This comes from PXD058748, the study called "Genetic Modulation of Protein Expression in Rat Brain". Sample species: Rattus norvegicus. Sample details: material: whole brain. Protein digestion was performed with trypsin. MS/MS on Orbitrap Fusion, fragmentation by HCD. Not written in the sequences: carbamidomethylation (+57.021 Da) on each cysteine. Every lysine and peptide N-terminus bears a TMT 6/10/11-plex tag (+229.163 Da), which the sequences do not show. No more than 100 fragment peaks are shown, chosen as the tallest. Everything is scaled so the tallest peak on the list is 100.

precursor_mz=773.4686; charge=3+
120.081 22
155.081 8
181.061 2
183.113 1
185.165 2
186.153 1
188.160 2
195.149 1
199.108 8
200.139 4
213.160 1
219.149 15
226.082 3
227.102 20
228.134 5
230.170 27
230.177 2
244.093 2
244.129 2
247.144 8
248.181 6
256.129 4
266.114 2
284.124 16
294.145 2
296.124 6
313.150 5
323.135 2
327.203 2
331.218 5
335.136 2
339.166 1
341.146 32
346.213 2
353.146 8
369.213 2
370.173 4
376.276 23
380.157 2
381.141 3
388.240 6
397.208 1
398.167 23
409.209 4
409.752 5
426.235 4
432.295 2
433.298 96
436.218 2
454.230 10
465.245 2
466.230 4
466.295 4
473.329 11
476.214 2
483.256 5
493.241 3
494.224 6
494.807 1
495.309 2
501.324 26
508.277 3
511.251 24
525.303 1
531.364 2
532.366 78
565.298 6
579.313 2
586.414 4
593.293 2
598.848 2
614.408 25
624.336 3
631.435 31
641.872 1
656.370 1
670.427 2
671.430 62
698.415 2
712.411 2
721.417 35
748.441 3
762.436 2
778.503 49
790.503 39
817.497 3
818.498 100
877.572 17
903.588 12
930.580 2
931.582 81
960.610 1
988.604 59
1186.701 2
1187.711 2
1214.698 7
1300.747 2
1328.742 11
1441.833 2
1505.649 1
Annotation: 376.276: y1 +K, 433.298: y2 +G, 532.366: y3 +V, 631.435: y4 +V, 778.503: y5 +F, 877.572: y6 +V, 331.218: b1 +T, 388.240: b2 +G, 501.324: b3 +L, 614.408: b4 +L, 671.430: b5 +G, 818.498: b6 +F, 931.582: b7 +I, 988.604: b8 +G, 1214.698: b10 +PE, 1328.742: b11 +N, 1441.833: b12 +L, 473.329: a3, 586.414: a4, 790.503: a6, 903.588: a7, 960.610: a8, 1186.701: a10, 1300.747: a11, 155.081: internal GP, 185.165: internal LV-CO, 199.108: internal PE-CO, 200.139: internal NL-CO, 213.160: internal LV, 219.149: internal VF-CO, 226.082: internal EN-H2O, 227.102: internal PE, 228.134: internal NL, 244.093: internal EN, 247.144: internal VF, 266.114: internal GPE-H2O, 284.124: internal GPE, 323.135: internal PEN-H2O, 327.203: internal NLV, 341.146: internal PEN, 346.213: internal VFV, 397.208: internal IGPE, 398.167: internal GPEN, 454.230: internal PENL, 120.081: immonium F, 230.170: whole tag, 1187.711: a10 isotope
Best hit: TGLLGFIGPENLVFVVGK - high
Mass error: +1.0 ppm
Intensity explained: 83%
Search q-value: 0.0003
Observed mass: 2317.384 Da